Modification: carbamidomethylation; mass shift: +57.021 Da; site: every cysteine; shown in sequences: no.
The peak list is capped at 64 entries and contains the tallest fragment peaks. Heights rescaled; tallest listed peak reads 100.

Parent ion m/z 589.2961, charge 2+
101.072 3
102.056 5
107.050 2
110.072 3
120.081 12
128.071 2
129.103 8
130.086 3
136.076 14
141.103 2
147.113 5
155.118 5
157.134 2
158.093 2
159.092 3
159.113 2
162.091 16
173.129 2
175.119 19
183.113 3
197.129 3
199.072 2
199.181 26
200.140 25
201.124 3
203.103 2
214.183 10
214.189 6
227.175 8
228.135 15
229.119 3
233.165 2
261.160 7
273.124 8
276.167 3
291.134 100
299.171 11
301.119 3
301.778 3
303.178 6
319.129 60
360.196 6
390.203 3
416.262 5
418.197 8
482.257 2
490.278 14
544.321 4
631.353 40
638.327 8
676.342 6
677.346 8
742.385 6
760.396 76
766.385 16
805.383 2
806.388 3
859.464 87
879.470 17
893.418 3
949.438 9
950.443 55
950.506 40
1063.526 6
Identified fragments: 175.119 [y1 +R], 303.178 [y2 +Q], 416.262 [y3 +L], 544.321 [y4 +Q], 631.353 [y5 +S], 760.396 [y6 +E], 859.464 [y7 +V], 319.129 [b2 +(+26)-EY], 418.197 [b3 +V], 158.093 [y1-17], 742.385 [y6-18], 301.119 [b2-18], 128.071 [a1], 291.134 [a2], 390.203 [a3], 201.124 [VE-28 internal], 229.119 [VE internal], 101.072 [immonium Q], 102.056 [immonium E], 136.076 [immonium Y]
Best match: (+26)-EYVESQLQR
Conf.: fairly confident, 85%
Also possible: something else [doubtful, 15%]
Calculated mass: 1176.5775 Da; Error: +0.1 ppm; Explained intensity: 53%; Backbone bonds with an ion: 7 of 8; Protein match: Thioredoxin domain-containing protein 5 (TXNDC5, Q8NBS9); Observed mass: 1176.578 Da; Order taken from the database: E1-Y2

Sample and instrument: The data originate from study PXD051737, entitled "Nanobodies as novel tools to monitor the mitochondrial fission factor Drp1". The sample was sourced from Homo sapiens. Experimental condition: strain: HEK293; material: cell lysate pull-down (bound fraction); extract: nanotrap immunoprecipitation. Digestion enzyme: trypsin. Data acquired on Q Exactive HF. The peak lists were processed by MaxQuant, which moves fragments of known charge to their 1+ m/z.